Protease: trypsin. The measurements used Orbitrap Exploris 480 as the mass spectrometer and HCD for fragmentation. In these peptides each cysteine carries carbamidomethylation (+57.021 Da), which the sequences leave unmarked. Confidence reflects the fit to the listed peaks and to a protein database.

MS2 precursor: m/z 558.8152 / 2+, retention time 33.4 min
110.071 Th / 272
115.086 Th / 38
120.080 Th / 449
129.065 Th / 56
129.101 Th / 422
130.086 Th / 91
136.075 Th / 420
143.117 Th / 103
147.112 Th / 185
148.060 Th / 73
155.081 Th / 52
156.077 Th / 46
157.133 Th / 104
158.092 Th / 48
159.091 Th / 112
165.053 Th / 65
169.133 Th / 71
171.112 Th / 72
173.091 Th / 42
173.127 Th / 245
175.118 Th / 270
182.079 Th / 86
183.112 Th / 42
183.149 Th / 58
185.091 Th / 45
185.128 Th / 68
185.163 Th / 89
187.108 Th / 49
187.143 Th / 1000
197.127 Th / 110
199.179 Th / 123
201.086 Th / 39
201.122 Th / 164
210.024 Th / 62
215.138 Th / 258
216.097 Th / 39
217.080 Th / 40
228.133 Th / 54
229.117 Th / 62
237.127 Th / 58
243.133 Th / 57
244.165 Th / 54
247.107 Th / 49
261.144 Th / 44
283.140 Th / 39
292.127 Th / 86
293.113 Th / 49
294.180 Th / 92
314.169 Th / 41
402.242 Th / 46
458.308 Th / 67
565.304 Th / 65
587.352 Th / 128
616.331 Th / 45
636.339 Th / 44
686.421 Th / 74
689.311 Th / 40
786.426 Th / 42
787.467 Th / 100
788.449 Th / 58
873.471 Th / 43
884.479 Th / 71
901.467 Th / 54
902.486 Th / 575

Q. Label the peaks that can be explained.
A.
ion	m/z
y(1) +R	175.12
y(4) +AVL	458.31
y(5) +E	587.35
y(5)++	294.18
y(6) +V	686.42
y(7) +T	787.47
y(8) +D	902.49
b(2) +TI	215.14
y(1)-NH3	158.09
y(8)-H2O	884.48
b(2)-H2O	197.13
a(2)	187.14

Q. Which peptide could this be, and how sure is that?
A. TIDTVEAVLR [99%]

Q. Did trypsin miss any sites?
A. No missed sites.

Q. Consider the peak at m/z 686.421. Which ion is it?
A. The peak at m/z 686.421 is the ion y(6), which here means the last 6 residues (VEAVLR), charge 1+.